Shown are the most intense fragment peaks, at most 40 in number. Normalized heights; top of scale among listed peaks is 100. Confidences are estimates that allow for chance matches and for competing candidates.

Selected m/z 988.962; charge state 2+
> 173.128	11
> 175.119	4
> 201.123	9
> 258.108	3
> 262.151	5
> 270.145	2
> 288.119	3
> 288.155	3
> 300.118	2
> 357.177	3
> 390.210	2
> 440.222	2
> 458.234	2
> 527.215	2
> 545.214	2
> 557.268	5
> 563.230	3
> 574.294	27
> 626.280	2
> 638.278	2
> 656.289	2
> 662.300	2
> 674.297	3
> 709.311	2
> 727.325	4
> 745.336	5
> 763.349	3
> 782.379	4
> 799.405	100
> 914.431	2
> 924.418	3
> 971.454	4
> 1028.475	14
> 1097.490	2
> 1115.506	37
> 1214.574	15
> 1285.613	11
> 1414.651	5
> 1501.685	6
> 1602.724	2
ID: TVSSTSEAVSGGDPQPSQSR 99%
Chemical formula: C78H129N25O35; Calculated mass: 1975.9083 Da; Bond coverage: 16 of 19; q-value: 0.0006; Precursor neutral mass: 1975.909 Da; Order taken from the database: T1-V2, P14-Q15, P16-S17
Annotated peaks: 175.119 is y1 | 262.151 is y2 | 390.210 is y3 | 574.294 is y5 | 799.405 is y7 | 914.431 is y8 | 971.454 is y9 | 1028.475 is y10 | 1115.506 is y11 | 1214.574 is y12 | 1285.613 is y13 | 1414.651 is y14 | 1501.685 is y15 | 1602.724 is y16 | 201.123 is b2 | 288.155 is b3 | 763.349 is b8 | 557.268 is y5-NH3 | 782.379 is y7-NH3 | 1097.490 is y11-H2O | 270.145 is b3-H2O | 357.177 is b4-H2O | 674.297 is b7-H2O | 745.336 is b8-H2O | 173.128 is a2 | 288.119 is SEA internal

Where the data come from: The study covers Spodoptera frugiperda and Trichoplusia ni. Sample details: strain: Sf21; material: cells; extract: tryptic peptides, high pH reversed-phase prefractionated; method: MaxQuant Andromeda peak list, HCD FTMS. Enzymatic digestion was performed using trypsin. Fragment m/z values are singly charged equivalents where a charge could be assigned, and as recorded otherwise.